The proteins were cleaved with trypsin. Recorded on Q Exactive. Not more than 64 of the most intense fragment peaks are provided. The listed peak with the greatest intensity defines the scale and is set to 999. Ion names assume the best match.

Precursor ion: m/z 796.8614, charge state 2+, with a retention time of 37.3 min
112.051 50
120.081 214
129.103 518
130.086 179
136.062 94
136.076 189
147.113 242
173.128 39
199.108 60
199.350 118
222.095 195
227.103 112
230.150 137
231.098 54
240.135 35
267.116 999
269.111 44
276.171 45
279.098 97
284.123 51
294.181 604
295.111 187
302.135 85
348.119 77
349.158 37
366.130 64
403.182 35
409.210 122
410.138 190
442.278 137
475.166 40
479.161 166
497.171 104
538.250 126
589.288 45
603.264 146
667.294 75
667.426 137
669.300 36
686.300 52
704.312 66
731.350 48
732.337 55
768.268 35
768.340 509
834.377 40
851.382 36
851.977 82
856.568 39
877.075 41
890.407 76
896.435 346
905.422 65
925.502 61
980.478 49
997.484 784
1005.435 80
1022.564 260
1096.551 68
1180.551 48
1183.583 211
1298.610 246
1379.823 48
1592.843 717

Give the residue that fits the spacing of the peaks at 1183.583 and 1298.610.
That is a gap of 115.027, so it matches aspartate (D) (residue mass 115.027).

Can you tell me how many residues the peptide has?
Length: 13 residues.

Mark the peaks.
mz,ion
147.113,y1 +K
294.181,y2 +F
409.210,y3 +D
538.250,y4 +E
667.294,y5 +E
768.340,y6 +T
896.435,y7 +K
997.484,y8 +T
1096.551,y9 +V
1183.583,y10 +S
1298.610,y11 +D
295.111,b2 +MY
410.138,b3 +D
497.171,b4 +S
129.103,y1-H2O
130.086,y1-NH3
276.171,y2-H2O
479.161,b4-H2O
267.116,a2
230.150,TK internal
231.098,TE internal
279.098,YD internal
284.123,DSV-H2O internal
302.135,DSV internal
348.119,YDS-H2O internal
366.130,YDS internal
403.182,DSVT internal
475.166,TEED internal
120.081,Imm-F
136.076,Imm-Y

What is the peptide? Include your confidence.
MYDSVTKTEEDFK, probability 0.99

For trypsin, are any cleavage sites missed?
The sequence shows 1: after K7.